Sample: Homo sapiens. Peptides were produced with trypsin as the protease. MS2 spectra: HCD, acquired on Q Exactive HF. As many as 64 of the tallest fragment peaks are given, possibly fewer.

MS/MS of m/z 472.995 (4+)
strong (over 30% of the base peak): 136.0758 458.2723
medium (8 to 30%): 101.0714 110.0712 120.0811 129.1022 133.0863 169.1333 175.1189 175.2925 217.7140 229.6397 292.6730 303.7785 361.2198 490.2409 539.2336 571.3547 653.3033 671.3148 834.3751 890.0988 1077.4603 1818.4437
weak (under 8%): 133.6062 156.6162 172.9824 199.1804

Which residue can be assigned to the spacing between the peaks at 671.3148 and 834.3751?
Here the gap is 163.0603, a match for tyrosine (Y) with its residue mass of 163.0633.

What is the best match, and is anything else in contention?
EQHLYYQDQLLPVSR
Confidence: 0.99

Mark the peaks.
175.12 y1
361.22 y3
458.27 y4
229.64 y4 2+
571.35 y5
671.31 b5
834.38 b6
1077.46 b8
539.23 b8 2+
490.24 b4-H2O
653.30 b5-H2O
101.07 immonium Q
110.07 immonium H
136.08 immonium Y

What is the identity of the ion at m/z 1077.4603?
The ion b8 accounts for m/z 1077.4603: the first 8 residues (EQHLYYQD), charge 1+.